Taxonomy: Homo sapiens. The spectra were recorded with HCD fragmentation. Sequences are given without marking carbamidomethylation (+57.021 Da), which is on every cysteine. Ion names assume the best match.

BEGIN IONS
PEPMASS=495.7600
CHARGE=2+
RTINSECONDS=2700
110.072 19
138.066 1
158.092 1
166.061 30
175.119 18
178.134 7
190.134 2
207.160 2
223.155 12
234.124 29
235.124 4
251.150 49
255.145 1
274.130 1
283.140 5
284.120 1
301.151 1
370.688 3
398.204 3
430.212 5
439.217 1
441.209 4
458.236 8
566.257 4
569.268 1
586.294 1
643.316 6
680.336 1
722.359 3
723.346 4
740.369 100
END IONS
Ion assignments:
mz,ion
175.119,y1+
458.236,y4+
586.294,y5+
643.316,y6+
740.369,y7+
370.688,y7++
439.217,y8++
251.150,b2+
158.092,y1-NH3+
441.209,y4-NH3+
569.268,y5-NH3+
722.359,y7-H2O+
723.346,y7-NH3+
430.212,y8-H2O++
223.155,a2+
283.140,int PGQ
566.257,int PGQPAD
110.072,immonium H
Sequence: IHPGQPADR
Assignment confidence: near certain
Modified residues: none
Formula: C42H67N15O13
Mass error: +1.2 ppm
Matched intensity: 74%
Bond coverage: 6 of 8
Protein match: Golgi-associated PDZ and coiled-coil motif-containing protein (GOPC, Q9HD26)
Protein's organism: Homo sapiens
Precursor neutral mass: 989.505 Da